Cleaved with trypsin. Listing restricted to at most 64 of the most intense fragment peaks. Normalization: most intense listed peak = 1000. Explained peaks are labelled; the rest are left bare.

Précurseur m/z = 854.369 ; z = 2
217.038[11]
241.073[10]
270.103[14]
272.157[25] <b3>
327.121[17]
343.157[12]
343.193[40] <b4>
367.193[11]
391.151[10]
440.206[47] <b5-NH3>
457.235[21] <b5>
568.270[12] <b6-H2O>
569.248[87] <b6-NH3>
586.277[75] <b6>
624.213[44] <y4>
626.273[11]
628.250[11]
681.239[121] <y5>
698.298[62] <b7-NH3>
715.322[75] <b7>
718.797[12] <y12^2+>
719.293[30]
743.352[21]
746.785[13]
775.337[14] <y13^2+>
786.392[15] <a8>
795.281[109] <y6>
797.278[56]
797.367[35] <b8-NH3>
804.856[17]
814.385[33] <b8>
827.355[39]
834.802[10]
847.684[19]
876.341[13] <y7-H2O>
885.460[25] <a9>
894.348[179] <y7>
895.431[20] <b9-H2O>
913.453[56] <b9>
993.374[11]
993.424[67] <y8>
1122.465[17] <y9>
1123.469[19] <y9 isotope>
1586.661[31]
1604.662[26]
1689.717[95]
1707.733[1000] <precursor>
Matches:
- TGLANEEVVNGC[+57.0215]C[+57.0215]ER	99%
Formula: C66H110N22O27S2; Matched intensity: 82%; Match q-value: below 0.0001; Order not fixed by the main ion series: T1-G2, C12-R15